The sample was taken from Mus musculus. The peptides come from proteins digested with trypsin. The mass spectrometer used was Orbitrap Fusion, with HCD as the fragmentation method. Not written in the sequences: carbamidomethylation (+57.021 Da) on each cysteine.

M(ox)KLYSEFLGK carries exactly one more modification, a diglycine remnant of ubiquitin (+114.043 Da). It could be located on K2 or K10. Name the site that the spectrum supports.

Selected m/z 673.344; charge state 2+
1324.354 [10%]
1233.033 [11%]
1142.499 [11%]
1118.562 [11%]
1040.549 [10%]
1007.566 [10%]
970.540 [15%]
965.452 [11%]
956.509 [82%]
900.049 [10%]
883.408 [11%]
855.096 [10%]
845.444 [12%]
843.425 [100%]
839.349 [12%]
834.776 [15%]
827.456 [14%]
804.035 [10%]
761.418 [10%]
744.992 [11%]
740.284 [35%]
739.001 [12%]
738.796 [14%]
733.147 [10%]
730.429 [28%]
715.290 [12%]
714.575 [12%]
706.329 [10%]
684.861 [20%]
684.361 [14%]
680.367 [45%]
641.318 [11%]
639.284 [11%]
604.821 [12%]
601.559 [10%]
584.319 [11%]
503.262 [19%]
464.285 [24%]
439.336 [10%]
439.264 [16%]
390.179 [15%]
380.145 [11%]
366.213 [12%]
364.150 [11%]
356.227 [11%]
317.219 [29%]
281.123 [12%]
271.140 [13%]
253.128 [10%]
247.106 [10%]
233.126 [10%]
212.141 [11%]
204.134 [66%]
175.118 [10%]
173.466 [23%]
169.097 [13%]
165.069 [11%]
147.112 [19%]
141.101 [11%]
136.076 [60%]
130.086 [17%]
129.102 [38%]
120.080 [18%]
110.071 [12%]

The site is K2: M(ox)K(gg)LYSEFLGK. Ion(s) y2 at 204.134, y7 at 843.425 and y8 at 956.509: match for K2, no match for K10.

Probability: 99%
Ion assignments: {"120.080": "immonium F", "129.102": "y1-H2O", "130.086": "y1-NH3", "136.076": "immonium Y", "147.112": "y1", "204.134": "y2", "317.219": "y3", "356.227": "internal K(gg)L", "364.150": "internal SEF", "380.145": "internal YSE", "390.179": "b2", "439.264": "b3-CH4SO", "464.285": "y4", "503.262": "b3", "680.367": "y6", "843.425": "y7", "956.509": "y8"}